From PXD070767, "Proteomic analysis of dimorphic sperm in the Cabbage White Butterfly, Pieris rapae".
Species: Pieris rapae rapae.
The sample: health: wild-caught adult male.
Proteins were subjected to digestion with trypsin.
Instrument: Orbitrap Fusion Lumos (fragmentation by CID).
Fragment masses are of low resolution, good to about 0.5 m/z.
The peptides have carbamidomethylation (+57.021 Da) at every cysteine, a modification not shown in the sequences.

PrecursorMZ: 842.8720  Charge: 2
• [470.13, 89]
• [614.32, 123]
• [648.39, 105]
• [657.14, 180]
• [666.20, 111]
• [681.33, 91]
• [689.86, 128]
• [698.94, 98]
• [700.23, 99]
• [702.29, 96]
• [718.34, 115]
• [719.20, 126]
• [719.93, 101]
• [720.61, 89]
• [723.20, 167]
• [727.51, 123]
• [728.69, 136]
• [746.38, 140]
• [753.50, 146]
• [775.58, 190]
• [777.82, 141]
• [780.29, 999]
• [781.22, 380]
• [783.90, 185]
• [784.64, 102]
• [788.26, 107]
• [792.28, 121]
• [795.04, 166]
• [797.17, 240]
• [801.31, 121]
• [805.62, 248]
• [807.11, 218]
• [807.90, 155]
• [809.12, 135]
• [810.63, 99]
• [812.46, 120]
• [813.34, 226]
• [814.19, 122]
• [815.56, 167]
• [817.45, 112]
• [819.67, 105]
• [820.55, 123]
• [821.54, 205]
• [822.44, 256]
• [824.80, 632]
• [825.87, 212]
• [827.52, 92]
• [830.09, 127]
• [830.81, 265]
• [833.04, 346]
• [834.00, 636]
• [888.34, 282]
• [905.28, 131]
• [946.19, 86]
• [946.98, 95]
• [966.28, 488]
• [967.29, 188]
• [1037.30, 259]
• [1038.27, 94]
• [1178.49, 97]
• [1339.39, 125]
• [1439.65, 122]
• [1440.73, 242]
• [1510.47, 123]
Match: LDTGNFAWGSECATR 99%
Elemental formula: C71H105N21O25S
Calculated monoisotopic mass: 1683.7311 Da
Mass error: -1.0 ppm
Cleavages seen: 7 of 14
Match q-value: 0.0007
Observed mass: 1683.729 Da
Matched peaks:
  780.29 y7
  834.00 precursor-H2O²⁺
  966.28 y8
  781.22 y7 M+1
  888.34 b8-NH3
  1037.30 y9
  967.29 y8 M+1
  723.20 y6
  728.69 y13²⁺
  905.28 b8
  719.20 b7
  1510.47 b14
  648.39 b6
  1178.49 b11
  702.29 b7-NH3
  1038.27 y9 M+1